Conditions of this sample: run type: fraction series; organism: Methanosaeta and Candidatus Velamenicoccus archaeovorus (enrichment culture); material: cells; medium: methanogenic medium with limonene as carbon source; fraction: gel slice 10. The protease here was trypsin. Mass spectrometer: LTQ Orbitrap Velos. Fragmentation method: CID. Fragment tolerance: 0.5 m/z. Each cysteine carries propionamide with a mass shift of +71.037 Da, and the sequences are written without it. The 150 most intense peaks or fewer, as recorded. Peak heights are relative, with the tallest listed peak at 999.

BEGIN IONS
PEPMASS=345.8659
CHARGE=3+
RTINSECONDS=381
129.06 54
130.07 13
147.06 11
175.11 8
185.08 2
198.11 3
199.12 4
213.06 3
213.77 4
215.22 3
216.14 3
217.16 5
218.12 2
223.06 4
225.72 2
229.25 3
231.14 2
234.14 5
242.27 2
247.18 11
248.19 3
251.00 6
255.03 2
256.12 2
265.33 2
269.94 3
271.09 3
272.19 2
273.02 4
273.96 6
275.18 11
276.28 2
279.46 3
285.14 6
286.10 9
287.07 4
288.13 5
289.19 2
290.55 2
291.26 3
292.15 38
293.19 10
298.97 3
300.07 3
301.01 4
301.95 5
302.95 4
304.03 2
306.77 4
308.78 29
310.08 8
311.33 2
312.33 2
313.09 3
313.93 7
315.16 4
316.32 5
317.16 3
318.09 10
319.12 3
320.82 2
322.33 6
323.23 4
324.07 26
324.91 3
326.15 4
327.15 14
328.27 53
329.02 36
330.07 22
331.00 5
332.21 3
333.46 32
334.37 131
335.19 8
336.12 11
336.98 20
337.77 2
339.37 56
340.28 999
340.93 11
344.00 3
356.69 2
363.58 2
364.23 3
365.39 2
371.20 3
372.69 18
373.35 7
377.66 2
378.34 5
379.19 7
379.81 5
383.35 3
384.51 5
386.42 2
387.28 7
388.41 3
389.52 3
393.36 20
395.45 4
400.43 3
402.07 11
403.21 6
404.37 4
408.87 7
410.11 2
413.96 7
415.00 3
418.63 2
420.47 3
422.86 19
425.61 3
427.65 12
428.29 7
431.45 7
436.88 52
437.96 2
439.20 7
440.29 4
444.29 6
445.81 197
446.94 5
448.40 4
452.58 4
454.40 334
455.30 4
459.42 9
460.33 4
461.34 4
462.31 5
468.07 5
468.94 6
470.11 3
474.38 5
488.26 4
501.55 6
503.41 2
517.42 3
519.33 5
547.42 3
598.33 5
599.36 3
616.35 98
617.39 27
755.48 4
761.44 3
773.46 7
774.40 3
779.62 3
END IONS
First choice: KYKPGEVSK
Posterior probability: 0.99
Alternatives: nothing close
Elemental formula: C47H78N12O14
Monoisotopic mass: 1034.5760 Da
Error: -0.2 ppm
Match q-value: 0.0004
Measured neutral mass: 1034.576 Da
Peak identities: 129.06 y1-H2O, 292.15 b2, 308.78 y6^2, 333.46 y3, 340.28 parent-H2O^3, 454.40 y8^2, 616.35 y6, 617.39 y6 13C